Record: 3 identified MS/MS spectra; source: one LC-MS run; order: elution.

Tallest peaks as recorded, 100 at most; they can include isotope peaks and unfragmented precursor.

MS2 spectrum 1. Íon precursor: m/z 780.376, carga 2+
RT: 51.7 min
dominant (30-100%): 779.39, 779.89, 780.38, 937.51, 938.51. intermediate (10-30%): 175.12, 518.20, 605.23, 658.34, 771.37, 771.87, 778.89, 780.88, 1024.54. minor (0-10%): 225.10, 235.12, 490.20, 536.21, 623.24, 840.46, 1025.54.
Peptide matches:
  EDGPHSPGPTPEAIR (0.90)
Bond coverage: 5 of 14; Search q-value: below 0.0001
Ion assignments: 175.12: y1, 840.46: y8, 937.51: y9, 1024.54: y10, 658.34: y13^2, 536.21: b5, 623.24: b6, 518.20: b5-H2O, 605.23: b6-H2O, 771.37: parent-H2O^2, 225.10: internal-HS, 235.12: internal-PH, 771.87: parent-H2O^2 M+1, 938.51: y9 M+1, 1025.54: y10 M+1

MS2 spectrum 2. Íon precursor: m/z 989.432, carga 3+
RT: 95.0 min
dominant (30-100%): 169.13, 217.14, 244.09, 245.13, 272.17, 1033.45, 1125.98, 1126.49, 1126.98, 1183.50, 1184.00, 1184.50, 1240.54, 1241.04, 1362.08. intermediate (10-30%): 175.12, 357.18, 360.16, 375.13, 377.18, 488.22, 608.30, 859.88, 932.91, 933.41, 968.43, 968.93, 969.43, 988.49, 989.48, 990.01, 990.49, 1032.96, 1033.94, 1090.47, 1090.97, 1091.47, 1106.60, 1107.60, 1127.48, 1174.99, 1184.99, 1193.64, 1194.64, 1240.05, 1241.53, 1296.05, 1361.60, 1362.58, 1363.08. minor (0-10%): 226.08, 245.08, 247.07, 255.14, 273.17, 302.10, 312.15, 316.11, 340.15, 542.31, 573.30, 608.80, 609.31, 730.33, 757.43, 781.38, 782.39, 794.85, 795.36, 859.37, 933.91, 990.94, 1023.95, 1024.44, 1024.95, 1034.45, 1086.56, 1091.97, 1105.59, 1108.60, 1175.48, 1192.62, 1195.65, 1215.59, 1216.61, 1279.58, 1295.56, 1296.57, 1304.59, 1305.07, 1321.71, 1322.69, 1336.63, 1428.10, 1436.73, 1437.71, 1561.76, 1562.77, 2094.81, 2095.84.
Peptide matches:
  LMDQIDADEAFEEEDEAEEVRTEPR (0.99)
Bond coverage: 17 of 24; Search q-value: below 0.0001
Ion assignments: 175.12: y1, 272.17: y2, 757.43: y6, 1086.56: y9, 1215.59: y10, 608.30: y10^2, 730.33: y12^2, 794.85: y13^2, 859.37: y14^2, 932.91: y15^2, 968.43: y16^2, 1032.96: y17^2, 1090.47: y18^2, 1125.98: y19^2, 1183.50: y20^2, 1240.05: y21^2, 1361.60: y23^2, 245.13: b2, 360.16: b3, 488.22: b4, 255.14: y2-NH3, 1023.95: y17-H2O^2, 1174.99: y20-NH3^2, 1295.56: y22-NH3^2, 217.14: a2, 244.09: internal-DQ, 245.08: internal-DE, 247.07: internal-MD, 302.10: internal-DAD, 316.11: internal-ADE, 357.18: internal-DQI, 375.13: internal-MDQ, 273.17: y2 M+1, 608.80: y10^2 M+1, 609.31: y10^2 M+2, 933.41: y15^2 M+1, 933.91: y15^2 M+2, 968.93: y16^2 M+1, 969.43: y16^2 M+2, 1024.44: y17-H2O^2 M+1, 1024.95: y17-H2O^2 M+2, 1033.45: y17^2 M+1, 1090.97: y18^2 M+1, 1091.47: y18^2 M+2, 1091.97: y18^2 M+3, 1126.49: y19^2 M+1, 1126.98: y19^2 M+2, 1127.48: y19^2 M+3, 1184.00: y20^2 M+1, 1184.50: y20^2 M+2, 1184.99: y20^2 M+3, 1240.54: y21^2 M+1, 1241.04: y21^2 M+2, 1241.53: y21^2 M+3, 1296.05: y22-NH3^2 M+1

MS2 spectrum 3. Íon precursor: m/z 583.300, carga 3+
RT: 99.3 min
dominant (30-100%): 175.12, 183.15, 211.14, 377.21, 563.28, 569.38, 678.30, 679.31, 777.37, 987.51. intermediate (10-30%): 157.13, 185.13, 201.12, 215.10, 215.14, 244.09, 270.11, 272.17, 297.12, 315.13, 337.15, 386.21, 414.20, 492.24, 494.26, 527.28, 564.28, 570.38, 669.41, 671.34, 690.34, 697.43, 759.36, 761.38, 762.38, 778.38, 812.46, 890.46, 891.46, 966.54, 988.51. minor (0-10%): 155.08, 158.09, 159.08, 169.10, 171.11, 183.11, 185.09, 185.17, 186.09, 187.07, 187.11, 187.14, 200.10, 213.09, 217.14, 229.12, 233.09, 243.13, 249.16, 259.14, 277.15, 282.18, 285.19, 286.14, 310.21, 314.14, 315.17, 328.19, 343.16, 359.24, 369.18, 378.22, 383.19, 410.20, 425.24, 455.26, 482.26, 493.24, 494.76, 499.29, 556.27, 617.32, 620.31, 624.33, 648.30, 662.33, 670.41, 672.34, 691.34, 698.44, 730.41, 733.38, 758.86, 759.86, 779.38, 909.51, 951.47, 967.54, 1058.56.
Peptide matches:
  AGADVIYAPLVDADTTR (0.99)
Bond coverage: 13 of 16; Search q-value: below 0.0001
Ion assignments: 175.12: y1, 377.21: y3, 492.24: y4, 563.28: y5, 678.30: y6, 777.37: y7, 890.46: y8, 987.51: y9, 494.26: y9^2, 200.10: b3, 315.13: b4, 414.20: b5, 527.28: b6, 690.34: b7, 761.38: b8, 158.09: y1-NH3, 259.14: y2-NH3, 759.36: y7-H2O, 297.12: b4-H2O, 499.29: a6, 159.08: internal-AD-CO, 169.10: internal-AP, 183.15: internal-PL-CO, 187.07: internal-AD, 187.11: internal-DV-CO, 211.14: internal-PL, 215.10: internal-DV, 244.09: internal-GAD, 249.16: internal-IY-CO, 277.15: internal-IY, 282.18: internal-APL, 286.14: internal-ADV, 310.21: internal-PLV, 328.19: internal-DVI, 343.16: internal-GADV, 425.24: internal-PLVD, 378.22: y3 M+1, 493.24: y4 M+1, 494.76: y9^2 M+1, 564.28: y5 M+1, 679.31: y6 M+1, 691.34: b7 M+1, 762.38: b8 M+1, 778.38: y7 M+1, 779.38: y7 M+2, 891.46: y8 M+1, 988.51: y9 M+1

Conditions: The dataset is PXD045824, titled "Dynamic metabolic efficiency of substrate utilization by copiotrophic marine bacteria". The study covers Alteromonas macleodii and Ruegeria pomeroyi DSS-3. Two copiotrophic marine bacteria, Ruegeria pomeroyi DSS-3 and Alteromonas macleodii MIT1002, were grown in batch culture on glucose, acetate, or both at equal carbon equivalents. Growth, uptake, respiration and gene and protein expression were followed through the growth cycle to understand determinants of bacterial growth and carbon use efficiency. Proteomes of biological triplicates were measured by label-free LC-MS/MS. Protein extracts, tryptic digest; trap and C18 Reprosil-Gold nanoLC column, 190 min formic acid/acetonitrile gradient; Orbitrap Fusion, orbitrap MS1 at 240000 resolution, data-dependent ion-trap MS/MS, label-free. Experimental condition: strain: DSS-3; material: cells; medium: acetate. The proteins were cleaved with trypsin. MS used: Orbitrap Fusion.